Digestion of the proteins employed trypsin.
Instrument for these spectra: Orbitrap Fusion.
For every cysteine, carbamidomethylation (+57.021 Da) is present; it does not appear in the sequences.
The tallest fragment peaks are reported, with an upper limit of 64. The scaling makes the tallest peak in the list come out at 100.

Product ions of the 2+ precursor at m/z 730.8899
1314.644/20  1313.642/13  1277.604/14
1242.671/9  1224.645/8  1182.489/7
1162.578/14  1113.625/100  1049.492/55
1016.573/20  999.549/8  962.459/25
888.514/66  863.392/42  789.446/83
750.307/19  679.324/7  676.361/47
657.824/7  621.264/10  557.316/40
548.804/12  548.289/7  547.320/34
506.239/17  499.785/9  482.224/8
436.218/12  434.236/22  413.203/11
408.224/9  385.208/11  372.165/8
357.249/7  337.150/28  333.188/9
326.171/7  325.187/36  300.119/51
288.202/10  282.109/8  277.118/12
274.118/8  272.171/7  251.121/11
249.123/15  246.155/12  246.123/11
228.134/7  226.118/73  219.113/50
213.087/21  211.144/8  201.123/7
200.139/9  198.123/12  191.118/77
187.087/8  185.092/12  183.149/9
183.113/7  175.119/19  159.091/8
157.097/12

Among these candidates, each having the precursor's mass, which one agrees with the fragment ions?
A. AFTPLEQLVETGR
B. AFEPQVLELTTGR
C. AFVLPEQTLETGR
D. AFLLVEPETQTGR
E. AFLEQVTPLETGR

Option B. Matched ions (b and y): 5 for A, 12 for B, 6 for C, 4 for D and 5 for E.

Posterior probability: 0.99
Marked peaks: y1 = 175.119; a2 = 191.118; internal PQ-CO = 198.123; internal QV-CO = 200.139; b2 = 219.113; internal PQ = 226.118; internal QV = 228.134; internal FE-CO = 249.123; internal FE = 277.118; internal PQV = 325.187; y3 = 333.188; y4 = 434.236; y9-H2O++ = 499.785; y5 = 547.320; y10-NH3++ = 548.804; y10++ = 557.316; y6 = 676.361; y7 = 789.446; y8 = 888.514; y9-NH3 = 999.549; y9 = 1016.573; y10 = 1113.625; y11 = 1242.671
Likely co-fragmented peptide: SPDLSVIEDMEAR, charge 2, m/z 731.35; its peaks: b2 = 185.092; y2 = 246.155; b3 = 300.119; b4 = 413.203; y4 = 506.239; y5 = 621.264; y6 = 750.307; y7 = 863.392; y8 = 962.459; y9 = 1049.492; y10 = 1162.578; y11 = 1277.604